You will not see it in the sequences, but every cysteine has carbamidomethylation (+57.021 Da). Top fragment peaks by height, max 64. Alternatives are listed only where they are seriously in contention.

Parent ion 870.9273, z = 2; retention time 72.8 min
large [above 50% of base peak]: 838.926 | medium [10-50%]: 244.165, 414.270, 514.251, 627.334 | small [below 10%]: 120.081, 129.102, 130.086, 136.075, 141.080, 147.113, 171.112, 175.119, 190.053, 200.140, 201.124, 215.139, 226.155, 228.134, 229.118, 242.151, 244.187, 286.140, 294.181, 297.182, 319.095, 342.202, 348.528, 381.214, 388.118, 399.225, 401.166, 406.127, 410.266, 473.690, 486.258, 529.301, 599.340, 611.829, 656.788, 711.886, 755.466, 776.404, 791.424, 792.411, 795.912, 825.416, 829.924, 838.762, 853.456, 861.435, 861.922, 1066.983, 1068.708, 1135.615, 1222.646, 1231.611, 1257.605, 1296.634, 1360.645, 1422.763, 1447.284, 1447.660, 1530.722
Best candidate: (+42.01)-M(+15.99)ESLSSTRPLAESFK (0.99)
PTMs: acetylation on the N-terminus and oxidation on M1; Error: +0.0 ppm; Bonds covered: 10 of 14; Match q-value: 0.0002
Ions assigned: 147.113 y1 +K, 294.181 y2 +F, 381.214 y3 +S, 791.424 y7, 1135.615 y10 +STR, 1222.646 y11 +S, 611.829 y11^2, 1422.763 y13 +SL, 711.886 y13^2, 776.404 y14^2 +E, 190.053 b1 +(+42.01)-M(+15.99), 319.095 b2 +E, 406.127 b3 +S, 1231.611 b11, 1360.645 b12 +E, 1447.660 b13 +S, 129.102 y1-H2O, 130.086 y1-NH3, 388.118 b3-H2O, 838.926 prec-CH4SO^2, 861.922 prec-H2O^2, 120.081 imm F

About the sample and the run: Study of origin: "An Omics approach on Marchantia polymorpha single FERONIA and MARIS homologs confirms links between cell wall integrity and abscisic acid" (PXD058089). Taxonomy: Marchantia polymorpha. Recorded for this sample: run type: fraction series; material: thallus with rhizoids; pooled conditions: Tak-1, Tak-2, Mpfer-1, Mpmri-1; extract: strong cation exchange fractionation; fraction: SCX fraction 6. Proteins were subjected to digestion with trypsin. Instrument and fragmentation method: Q Exactive Plus, HCD.